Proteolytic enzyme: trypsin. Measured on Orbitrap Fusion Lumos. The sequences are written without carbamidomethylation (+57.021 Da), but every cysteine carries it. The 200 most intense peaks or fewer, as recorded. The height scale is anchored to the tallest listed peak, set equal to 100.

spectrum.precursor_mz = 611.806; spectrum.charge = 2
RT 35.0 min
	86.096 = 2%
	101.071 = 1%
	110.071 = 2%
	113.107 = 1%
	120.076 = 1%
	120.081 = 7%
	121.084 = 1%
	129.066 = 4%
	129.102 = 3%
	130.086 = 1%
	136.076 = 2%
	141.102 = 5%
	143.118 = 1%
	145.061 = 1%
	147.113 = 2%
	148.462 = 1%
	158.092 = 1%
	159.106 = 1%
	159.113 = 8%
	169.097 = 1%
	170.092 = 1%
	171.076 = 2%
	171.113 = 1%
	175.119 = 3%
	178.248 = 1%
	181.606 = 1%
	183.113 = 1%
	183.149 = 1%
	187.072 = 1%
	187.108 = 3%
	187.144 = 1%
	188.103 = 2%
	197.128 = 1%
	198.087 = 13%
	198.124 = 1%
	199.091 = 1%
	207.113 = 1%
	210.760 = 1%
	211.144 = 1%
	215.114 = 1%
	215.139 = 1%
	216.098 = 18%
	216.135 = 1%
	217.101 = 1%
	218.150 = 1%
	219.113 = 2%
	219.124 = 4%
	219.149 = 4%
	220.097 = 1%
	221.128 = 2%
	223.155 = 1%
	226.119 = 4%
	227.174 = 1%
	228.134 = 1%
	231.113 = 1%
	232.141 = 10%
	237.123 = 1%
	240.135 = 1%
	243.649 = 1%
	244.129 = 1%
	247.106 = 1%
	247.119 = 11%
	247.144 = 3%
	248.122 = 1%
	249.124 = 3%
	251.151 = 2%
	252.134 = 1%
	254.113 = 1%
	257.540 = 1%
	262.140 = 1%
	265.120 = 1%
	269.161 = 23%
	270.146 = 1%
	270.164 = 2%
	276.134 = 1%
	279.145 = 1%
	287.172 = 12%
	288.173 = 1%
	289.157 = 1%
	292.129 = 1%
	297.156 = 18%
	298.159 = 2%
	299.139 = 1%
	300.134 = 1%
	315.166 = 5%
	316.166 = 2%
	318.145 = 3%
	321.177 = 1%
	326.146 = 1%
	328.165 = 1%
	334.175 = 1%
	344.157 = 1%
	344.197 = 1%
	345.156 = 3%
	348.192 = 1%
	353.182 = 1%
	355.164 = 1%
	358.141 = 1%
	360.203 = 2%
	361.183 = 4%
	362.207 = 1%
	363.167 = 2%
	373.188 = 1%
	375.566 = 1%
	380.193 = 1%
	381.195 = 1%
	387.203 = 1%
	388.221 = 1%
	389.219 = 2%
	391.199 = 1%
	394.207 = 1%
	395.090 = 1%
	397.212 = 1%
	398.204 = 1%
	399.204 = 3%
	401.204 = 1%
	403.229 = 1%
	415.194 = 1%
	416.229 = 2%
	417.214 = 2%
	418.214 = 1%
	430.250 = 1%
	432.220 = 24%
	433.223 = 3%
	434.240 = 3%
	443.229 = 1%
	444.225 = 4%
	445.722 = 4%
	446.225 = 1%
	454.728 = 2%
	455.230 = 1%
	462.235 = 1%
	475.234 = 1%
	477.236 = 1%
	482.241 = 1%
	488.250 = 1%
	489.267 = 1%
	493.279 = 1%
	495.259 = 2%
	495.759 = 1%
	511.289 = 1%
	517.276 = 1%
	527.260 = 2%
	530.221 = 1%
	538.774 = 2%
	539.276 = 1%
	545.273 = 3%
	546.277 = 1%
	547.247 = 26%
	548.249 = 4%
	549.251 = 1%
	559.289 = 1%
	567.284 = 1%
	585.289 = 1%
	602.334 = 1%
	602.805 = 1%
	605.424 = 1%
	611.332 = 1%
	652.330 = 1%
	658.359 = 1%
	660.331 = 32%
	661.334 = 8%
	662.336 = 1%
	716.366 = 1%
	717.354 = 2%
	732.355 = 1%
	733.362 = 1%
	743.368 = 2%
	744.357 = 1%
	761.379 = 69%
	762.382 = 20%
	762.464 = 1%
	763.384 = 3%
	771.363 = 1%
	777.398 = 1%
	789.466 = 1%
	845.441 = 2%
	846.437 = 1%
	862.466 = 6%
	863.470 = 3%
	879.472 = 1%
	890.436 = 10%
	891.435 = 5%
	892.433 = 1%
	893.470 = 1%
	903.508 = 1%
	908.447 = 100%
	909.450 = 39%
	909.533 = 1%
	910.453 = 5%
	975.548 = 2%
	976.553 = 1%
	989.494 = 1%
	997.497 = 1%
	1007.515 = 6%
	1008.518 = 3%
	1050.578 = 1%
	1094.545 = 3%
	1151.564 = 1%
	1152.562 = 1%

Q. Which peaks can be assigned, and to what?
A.
mz,ion
908.45,y8
761.38,y7
909.45,y8 13C
660.33,y6
547.25,y5
432.22,y4
762.38,y7 13C
297.16,b4-H2O
216.10,b3
198.09,b3-H2O
287.17,a4
232.14,y2
890.44,y8-H2O
159.11,internal SV-CO
661.33,y6 13C
120.08,F immonium
1007.52,y9
910.45,y8 13C2
315.17,b4
891.44,y8-H2O 13C
226.12,internal GSV-H2O
219.15,internal VF-CO
548.25,y5 13C
129.07,b2
445.72,y8-H2O++
361.18,y3
444.23,b5-H2O
434.24,a5
187.11,internal SV
1094.55,y10
545.27,b6-H2O
175.12,y1
249.12,internal FT
1008.52,y9 13C
433.22,y4 13C
763.38,y7 13C2
247.14,internal VF
454.73,y8++
316.17,internal SVF-H2O
743.37,y7-H2O
538.77,y10-H2O++
495.26,y9-H2O++
86.10,L/I immonium
298.16,b4-H2O 13C
188.10,a3
221.13,internal FT-CO
477.24,internal FTLD
1151.56,y11
244.13,internal GSV
462.24,b5
446.23,y8-H2O++ 13C
288.17,a4 13C
145.06,internal GS
231.11,internal FT-H2O
344.16,y3-NH3
344.20,internal FTL-H2O
215.11,y2-NH3
530.22,y5-NH3
169.10,internal SV-H2O
495.76,y9-H2O++ 13C
539.28,y10-H2O++ 13C
892.43,y8-H2O 13C2
187.14,internal TL-CO
187.07,internal DA
348.19,internal VFT
662.34,y6 13C2
567.28,y11-H2O++
546.28,b6-H2O 13C
334.18,internal SVF
101.07,a2
199.09,b3-H2O 13C
401.20,internal TLDA
602.81,parent-H2O++
1152.56,y11 13C
744.36,y7-NH3
362.21,internal FTL
658.36,b7-H2O
455.23,y8++ 13C
549.25,y5 13C2
415.19,y4-NH3
217.10,b3 13C
391.20,internal GSVF
215.14,internal TL
158.09,y1-NH3
121.08,F immonium 13C
197.13,internal TL-H2O

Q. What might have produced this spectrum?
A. AGSVFTLDAEGR
Posterior probability: 99%

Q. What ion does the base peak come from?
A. m/z 908.447 is identified as y8, representing the last 8 residues (FTLDAEGR), charge 1+.

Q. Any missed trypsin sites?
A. No missed sites.

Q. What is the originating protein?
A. Uncharacterized protein (CTM46_08640, A0A2D3LLM4), residues 54 to 65 (other genes whose proteins hold it: 4).

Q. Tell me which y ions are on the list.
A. y1, y2, y3, y4, y5, y6, y7, y8, y9, y10 and y11.